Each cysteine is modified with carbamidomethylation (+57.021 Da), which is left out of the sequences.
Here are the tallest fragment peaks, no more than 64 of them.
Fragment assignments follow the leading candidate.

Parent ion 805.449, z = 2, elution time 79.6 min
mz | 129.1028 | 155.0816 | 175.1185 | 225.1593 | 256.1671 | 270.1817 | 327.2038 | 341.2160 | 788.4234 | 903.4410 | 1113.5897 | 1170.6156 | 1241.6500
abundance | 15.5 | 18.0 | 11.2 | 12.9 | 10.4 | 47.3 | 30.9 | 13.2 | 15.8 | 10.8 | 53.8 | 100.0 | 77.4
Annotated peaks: 175.1185 y1 +R | 788.4234 y7 | 903.4410 y8 +D | 1113.5897 y10 +PL | 1170.6156 y11 +G | 1241.6500 y12 +A | 270.1817 b3 +IGV | 155.0816 internal GP | 256.1671 internal GVV | 327.2038 internal GVVA
Ranked matches:
1. IGVVAGPLDLNTVADR (probable, 90%)
Modifications: none
Chemical formula: C70H120N20O23
Intensity explained: 90%
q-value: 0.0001
Stretches of unproven order: I1-V3, P7-L8, L10-D15

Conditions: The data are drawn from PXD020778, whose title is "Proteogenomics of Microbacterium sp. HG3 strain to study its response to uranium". This sample is of Microbacterium sp. origin. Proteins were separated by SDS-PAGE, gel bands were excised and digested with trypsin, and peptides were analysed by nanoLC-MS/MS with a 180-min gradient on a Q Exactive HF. Sample conditions: strain: HG3. The digest was prepared with trypsin. MS instrument: Q Exactive HF.